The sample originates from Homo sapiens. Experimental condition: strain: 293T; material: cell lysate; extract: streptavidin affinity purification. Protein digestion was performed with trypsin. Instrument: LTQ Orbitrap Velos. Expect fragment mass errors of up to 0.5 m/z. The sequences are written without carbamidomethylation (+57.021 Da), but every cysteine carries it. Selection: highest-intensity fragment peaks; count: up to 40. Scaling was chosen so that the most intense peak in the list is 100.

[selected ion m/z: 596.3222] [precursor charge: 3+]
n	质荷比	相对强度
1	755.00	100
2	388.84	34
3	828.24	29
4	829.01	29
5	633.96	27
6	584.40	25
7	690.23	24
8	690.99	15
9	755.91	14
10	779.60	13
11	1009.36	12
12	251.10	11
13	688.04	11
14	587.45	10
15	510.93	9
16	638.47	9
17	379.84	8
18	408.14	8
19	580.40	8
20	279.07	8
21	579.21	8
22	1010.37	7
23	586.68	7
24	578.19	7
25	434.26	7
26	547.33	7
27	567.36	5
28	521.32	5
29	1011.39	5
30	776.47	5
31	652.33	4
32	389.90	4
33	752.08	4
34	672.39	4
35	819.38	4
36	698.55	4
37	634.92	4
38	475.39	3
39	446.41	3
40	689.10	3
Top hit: MFEIVFEDPK(+4)IPGEK(+4)
Probability: 99%
Modifications: a SILAC label on K10 and a SILAC label on K15; Formula: C83H119[2H]8N17O24S; Calculated monoisotopic mass: 1785.9463 Da; Precursor error: -0.8 ppm; Source protein: Bifunctional glutamate/proline--tRNA ligase (EPRS1, P07814)
Marked peaks: 434.26 -> y4 | 547.33 -> y5 | 776.47 -> y7 | 388.84 -> y7(2+) | 446.41 -> y8(2+) | 510.93 -> y9(2+) | 584.40 -> y10(2+) | 633.96 -> y11(2+) | 690.23 -> y12(2+) | 755.00 -> y13(2+) | 828.24 -> y14(2+) | 279.07 -> b2 | 408.14 -> b3 | 521.32 -> b4 | 379.84 -> y7-18(2+) | 251.10 -> a2